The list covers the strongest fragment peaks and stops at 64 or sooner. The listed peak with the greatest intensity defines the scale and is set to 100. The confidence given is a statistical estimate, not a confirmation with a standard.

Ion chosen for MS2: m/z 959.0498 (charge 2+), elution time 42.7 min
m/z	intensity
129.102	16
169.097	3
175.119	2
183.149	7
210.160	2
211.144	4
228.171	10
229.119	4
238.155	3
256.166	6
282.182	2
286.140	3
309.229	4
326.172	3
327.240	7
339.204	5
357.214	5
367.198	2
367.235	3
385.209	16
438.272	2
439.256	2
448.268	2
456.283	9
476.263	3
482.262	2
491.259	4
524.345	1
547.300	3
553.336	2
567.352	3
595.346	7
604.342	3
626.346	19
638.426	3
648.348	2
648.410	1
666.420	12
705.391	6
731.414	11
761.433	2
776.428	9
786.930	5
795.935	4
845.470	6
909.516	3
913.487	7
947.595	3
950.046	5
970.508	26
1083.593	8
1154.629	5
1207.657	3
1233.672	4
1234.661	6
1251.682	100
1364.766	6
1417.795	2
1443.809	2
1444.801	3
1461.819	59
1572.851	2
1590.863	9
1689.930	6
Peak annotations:
PA internal	169.097
y1	175.119
b2-H2O	210.160
b2-NH3	211.144
b2	228.171
VE internal	229.119
IPA internal	282.182
b3-H2O	309.229
VEP internal	326.172
b3	327.240
PAIG internal	339.204
KVE internal	357.214
b4-H2O	438.272
b4-NH3	439.256
b4	456.283
PAIGH internal	476.263
y5	491.259
PAIGHA internal	547.300
b5	553.336
y6	604.342
y13²⁺	626.346
a6	638.426
b6-H2O	648.410
b6	666.420
y7	705.391
y15²⁺	731.414
y8	776.428
y16-H2O²⁺	786.930
y16²⁺	795.935
y17²⁺	845.470
y18²⁺	909.516
y9	913.487
b9	947.595
p-H2O²⁺	950.046
y10	970.508
y11	1083.593
y12	1154.629
y13-H2O	1233.672
y13-NH3	1234.661
y13	1251.682
y14	1364.766
y15-H2O	1443.809
y15-NH3	1444.801
y15	1461.819
y16-H2O	1572.851
y16	1590.863
y17	1689.930
Top hit: VKVEPIPAIGHATLGTASR (0.99)
PTMs: none
Elemental formula: C85H145N25O25
Precursor mass error: +0.4 ppm
Intensity explained: 84%
Backbone bonds with an ion: 15 of 18
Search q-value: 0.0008
From protein: Forkhead box protein K2 (FOXK2, Q01167)
Species: Homo sapiens
Residues whose order the peaks leave open: G15-S18

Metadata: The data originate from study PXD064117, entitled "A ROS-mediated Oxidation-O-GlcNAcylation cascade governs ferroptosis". The biological source of the sample is Homo sapiens. Sample details: material: immunoprecipitated FOXK2 protein; extract: FOXK2 immunoprecipitation, S-Trap digest. Cleaved with trypsin. Acquired on Orbitrap Fusion Lumos with HCD.